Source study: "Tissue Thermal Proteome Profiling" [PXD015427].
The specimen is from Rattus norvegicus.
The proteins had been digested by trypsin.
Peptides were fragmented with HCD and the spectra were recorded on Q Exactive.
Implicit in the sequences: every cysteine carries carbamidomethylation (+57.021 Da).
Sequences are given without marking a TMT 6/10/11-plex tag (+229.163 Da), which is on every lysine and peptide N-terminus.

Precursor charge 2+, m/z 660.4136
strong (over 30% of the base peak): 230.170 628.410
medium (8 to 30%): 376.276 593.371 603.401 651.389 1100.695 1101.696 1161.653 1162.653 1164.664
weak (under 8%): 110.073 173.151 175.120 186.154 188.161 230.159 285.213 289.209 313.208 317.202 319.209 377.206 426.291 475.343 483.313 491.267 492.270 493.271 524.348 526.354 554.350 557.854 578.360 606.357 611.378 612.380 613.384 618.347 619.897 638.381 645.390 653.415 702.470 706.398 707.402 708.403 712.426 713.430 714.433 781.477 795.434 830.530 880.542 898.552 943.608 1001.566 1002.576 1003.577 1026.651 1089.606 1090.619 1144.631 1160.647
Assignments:
intact tag 230.170
y1+ 376.276
b1+ 377.206
b2-CH4SO+ 426.291
y2+ 475.343
b3-CH4SO+ 483.313
b4-CH4SO+ 554.350
y3+ 603.401
b4+ 618.347
parent-CH4SO++ 628.410
b5-CH4SO+ 653.415
y4+ 702.470
b6-CH4SO+ 781.477
y6+ 830.530
b7-CH4SO+ 880.542
y7+ 943.608
Match: M[Oxidation]LGAVQVK
Posterior probability: 90%
Mods: oxidation on M1 | Molecular formula: C53[13C]8H108N12[15N]2O15S | Monoisotopic mass: 1318.8048 Da | Explained intensity: 49% | Backbone bonds with an ion: 6 of 7 | Protein's organism: Rattus norvegicus | Observed mass: 1318.813 Da | Order not fixed by the main ion series: G3-A4